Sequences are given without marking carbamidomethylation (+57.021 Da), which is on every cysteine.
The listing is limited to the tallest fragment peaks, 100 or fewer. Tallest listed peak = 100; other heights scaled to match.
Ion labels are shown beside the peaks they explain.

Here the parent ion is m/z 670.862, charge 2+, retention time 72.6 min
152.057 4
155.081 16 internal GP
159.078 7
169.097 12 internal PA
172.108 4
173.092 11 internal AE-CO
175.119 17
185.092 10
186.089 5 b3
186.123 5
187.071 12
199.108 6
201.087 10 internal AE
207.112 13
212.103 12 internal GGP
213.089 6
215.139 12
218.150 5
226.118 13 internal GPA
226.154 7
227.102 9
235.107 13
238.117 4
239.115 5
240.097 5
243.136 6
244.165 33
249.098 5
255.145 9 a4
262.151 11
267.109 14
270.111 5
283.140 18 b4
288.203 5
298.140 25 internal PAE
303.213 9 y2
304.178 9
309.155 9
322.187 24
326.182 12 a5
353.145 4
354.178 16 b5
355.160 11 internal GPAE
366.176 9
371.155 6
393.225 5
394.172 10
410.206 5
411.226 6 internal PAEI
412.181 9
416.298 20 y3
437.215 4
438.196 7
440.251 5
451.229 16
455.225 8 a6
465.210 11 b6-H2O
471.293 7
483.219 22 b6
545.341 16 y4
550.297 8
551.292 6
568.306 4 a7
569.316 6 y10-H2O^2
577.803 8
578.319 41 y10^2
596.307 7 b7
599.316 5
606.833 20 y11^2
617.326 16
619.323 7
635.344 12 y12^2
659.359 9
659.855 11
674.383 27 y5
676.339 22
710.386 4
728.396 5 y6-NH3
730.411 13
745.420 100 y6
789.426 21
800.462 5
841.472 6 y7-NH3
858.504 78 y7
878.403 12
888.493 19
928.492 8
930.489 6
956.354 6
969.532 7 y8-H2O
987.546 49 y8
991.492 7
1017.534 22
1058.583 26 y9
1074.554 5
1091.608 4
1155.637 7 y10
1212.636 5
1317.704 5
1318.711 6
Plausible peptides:
- AGGPAEIAEELRK (prob. 0.99)
Explained intensity: 52%
Bond coverage: 11 of 12
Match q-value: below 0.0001
From protein: Thiol:disulfide interchange protein, DsbA family (SPO3446, Q5LMW6)
Species: Ruegeria pomeroyi
Measured neutral mass: 1339.709 Da
Residues whose order the peaks leave open: R12-K13

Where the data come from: Organisms in this study: Alteromonas macleodii and Ruegeria pomeroyi DSS-3. Conditions of this sample: strain: DSS-3; material: cells; medium: glucose + acetate. Protease used: trypsin. Data were collected on Orbitrap Fusion.